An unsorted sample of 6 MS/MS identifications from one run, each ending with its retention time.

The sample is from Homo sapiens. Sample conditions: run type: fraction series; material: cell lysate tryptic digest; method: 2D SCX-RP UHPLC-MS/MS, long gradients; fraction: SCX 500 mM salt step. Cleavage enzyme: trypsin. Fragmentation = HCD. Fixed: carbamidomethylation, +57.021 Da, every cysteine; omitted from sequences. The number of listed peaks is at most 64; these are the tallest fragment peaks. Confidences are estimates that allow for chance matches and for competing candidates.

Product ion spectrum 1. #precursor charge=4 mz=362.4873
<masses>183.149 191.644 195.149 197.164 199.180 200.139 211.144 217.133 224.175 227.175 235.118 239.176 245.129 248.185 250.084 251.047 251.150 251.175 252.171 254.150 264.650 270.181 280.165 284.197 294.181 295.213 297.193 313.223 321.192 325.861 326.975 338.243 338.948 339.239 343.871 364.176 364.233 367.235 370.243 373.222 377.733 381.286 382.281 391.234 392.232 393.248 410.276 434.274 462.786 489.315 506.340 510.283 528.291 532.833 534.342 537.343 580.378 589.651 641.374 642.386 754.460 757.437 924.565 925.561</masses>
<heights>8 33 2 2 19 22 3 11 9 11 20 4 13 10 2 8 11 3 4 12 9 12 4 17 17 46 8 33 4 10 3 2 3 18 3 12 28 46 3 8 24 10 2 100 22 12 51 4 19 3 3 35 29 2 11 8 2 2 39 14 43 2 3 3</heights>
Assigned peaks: 294.181: y2 | 391.234: y3 | 528.291: y4 | 264.650: y4 2+ | 641.374: y5 | 321.192: y5 2+ | 754.460: y6 | 377.733: y6 2+ | 434.274: y7 2+ | 924.565: y8 | 462.786: y8 2+ | 200.139: b2 | 313.223: b3 | 410.276: b4 | 580.378: b6 | 373.222: y3-H2O | 510.283: y4-H2O | 295.213: b3-H2O | 393.248: b4-NH3 | 382.281: a4 | 183.149: LP-CO internal | 199.180: LL-CO internal | 211.144: LP internal | 217.133: PF-CO internal | 227.175: LL internal | 235.118: HP internal | 245.129: PF internal | 251.150: LH internal | 284.197: LGL internal | 339.239: KLP internal | 364.233: LLH internal | 925.561: y8 M+1
Candidate: AKLPLGLLLHPFK
Match confidence: 99%
Eluted at 112.7 min

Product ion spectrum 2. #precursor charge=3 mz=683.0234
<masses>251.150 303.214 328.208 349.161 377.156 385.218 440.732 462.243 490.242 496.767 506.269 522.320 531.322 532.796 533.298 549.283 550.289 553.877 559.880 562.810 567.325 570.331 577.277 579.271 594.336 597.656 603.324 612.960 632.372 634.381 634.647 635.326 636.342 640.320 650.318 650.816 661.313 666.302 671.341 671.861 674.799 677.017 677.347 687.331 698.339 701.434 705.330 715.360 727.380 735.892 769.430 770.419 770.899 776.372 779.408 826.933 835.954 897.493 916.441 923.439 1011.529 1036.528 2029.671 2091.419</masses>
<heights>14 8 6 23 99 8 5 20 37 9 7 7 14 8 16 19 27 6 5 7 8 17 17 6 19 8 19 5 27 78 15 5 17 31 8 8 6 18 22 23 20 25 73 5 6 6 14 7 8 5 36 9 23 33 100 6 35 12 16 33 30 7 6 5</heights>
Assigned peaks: 303.214: y2 | 531.322: y4 | 632.372: y5 | 769.430: y6 | 385.218: y6 2+ | 897.493: y7 | 1011.529: y8 | 506.269: y8 2+ | 562.810: y9 2+ | 636.342: y10 2+ | 671.861: y11 2+ | 735.892: y12 2+ | 779.408: y13 2+ | 835.954: y14 2+ | 603.324: y15 3+ | 377.156: b3 | 490.242: b4 | 577.277: b5 | 705.330: b6 | 776.372: b7 | 923.439: b8 | 1036.528: b9 | 440.732: y7-NH3 2+ | 727.380: y12-NH3 2+ | 770.899: y13-NH3 2+ | 349.161: a3 | 462.243: a4 | 677.017: parent-H2O 3+ | 677.347: parent-NH3 3+ | 251.150: HL internal
Candidate: (pyro)-QQHLSQAFINQHTVERK
Match confidence: 99%
Eluted at 57.6 min

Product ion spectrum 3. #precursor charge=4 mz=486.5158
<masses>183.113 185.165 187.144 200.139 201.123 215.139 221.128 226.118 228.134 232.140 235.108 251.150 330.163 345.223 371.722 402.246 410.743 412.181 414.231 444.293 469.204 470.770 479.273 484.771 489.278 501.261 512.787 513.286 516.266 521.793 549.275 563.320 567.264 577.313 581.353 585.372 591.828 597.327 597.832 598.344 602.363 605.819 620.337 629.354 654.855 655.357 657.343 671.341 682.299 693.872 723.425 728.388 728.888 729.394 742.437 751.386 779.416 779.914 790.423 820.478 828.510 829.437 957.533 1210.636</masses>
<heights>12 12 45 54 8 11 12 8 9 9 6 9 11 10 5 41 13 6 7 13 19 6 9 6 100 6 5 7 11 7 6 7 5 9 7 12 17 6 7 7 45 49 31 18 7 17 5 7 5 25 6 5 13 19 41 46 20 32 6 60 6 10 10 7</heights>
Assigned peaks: 444.293: y4 | 581.353: y5 | 723.425: y7 | 820.478: y8 | 410.743: y8 2+ | 957.533: y9 | 479.273: y9 2+ | 591.828: y11 2+ | 620.337: y12 2+ | 693.872: y13 2+ | 751.386: y14 2+ | 501.261: y14 3+ | 228.134: b2 | 200.139: a2 | 330.163: TLN(deam) internal
Candidate: NITLN(deam)FGPQHPAAHGVLR
Match confidence: 95%
Eluted at 80.2 min

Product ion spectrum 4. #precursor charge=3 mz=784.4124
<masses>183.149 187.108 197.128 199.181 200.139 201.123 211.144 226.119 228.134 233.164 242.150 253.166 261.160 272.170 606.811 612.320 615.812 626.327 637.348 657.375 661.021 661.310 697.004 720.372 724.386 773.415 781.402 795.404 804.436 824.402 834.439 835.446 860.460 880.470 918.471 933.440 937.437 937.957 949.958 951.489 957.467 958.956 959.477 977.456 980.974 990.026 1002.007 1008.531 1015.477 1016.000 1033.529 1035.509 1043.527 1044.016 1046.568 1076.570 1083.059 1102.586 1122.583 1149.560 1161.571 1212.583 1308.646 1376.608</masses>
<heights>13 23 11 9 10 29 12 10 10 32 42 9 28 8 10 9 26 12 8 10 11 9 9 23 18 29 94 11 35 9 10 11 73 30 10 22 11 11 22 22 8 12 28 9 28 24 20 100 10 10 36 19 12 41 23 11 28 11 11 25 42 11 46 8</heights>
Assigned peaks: 637.348: y5 | 724.386: y6 | 781.402: y7 | 880.470: y8 | 1008.531: y10 | 990.026: y18 2+ | 1033.529: y19 2+ | 1083.059: y20 2+ | 187.108: b2 | 657.375: b6 | 804.436: b7 | 615.812: b11 2+ | 606.811: b11-H2O 2+ | 228.134: GAV internal | 242.150: IGA internal
Candidate: SVVSQRFPQNSIGAVGSAMFLR
Match confidence: 90%
Eluted at 115.8 min

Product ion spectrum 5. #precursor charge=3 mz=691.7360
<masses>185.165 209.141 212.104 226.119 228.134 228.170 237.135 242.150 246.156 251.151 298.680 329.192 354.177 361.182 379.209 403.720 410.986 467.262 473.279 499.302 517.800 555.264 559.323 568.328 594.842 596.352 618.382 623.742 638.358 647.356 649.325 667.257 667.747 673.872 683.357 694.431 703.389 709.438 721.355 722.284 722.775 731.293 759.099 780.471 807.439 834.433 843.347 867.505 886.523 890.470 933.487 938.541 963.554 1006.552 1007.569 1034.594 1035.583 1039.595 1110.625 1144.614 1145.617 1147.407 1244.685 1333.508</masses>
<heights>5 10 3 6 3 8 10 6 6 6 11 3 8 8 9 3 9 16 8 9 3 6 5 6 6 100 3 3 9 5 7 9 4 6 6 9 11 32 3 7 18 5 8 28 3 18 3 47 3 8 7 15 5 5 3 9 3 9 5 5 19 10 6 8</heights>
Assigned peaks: 329.192: y3 | 499.302: y5 | 596.352: y6 | 298.680: y6 2+ | 709.438: y7 | 780.471: y8 | 867.505: y9 | 938.541: y10 | 1039.595: y11 | 1110.625: y12 | 228.170: b2 | 694.431: b7 | 963.554: b10 | 1034.594: b11 | 517.800: b11 2+ | 568.328: b12 2+ | 647.356: b14 2+ | 473.279: b10-H2O 2+ | 559.323: b12-H2O 2+ | 594.842: b13-H2O 2+ | 638.358: b14-H2O 2+ | 673.872: b15-H2O 2+ | 807.439: b18-H2O 2+ | 226.119: PGA internal | 228.134: GLG internal | 242.150: QL internal | 354.177: PGAQ internal | 467.262: PGAQL internal
Candidate: KVPGAQLPTAATASALPGLGPR
Match confidence: 99%
Eluted at 93.5 min

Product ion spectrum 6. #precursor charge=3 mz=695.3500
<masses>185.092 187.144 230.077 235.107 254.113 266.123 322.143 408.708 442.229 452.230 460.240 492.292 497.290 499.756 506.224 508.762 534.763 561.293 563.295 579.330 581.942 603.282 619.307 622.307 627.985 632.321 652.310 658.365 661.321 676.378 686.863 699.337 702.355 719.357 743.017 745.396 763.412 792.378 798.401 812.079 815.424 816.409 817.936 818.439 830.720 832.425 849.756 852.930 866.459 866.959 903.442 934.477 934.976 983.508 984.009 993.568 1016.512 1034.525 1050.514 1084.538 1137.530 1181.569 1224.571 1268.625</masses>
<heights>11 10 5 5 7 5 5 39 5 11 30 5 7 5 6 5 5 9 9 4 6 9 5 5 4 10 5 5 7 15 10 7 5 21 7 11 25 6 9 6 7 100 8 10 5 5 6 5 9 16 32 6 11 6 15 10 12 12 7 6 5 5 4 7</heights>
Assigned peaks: 460.240: y4 | 561.293: y5 | 632.321: y6 | 719.357: y7 | 816.409: y8 | 408.708: y8 2+ | 903.442: y9 | 452.230: y9 2+ | 1050.514: y10 | 1137.530: y11 | 1224.571: y12 | 661.321: y13 2+ | 185.092: b2 | 563.295: b5 | 676.378: b6 | 763.412: b7 | 1034.525: b10 | 1268.625: b12 | 442.229: y4-H2O | 798.401: y8-H2O | 652.310: y13-H2O 2+ | 658.365: b6-H2O | 745.396: b7-H2O | 1016.512: b10-H2O | 508.762: b10-H2O 2+ | 235.107: SF internal | 266.123: HQ internal | 492.292: HQLL internal | 506.224: PSSFS internal | 603.282: PSSFSP internal
Candidate: SPHQLLSPSSFSPSATPSQ(deam)K
Match confidence: 99%
Eluted at 76.7 min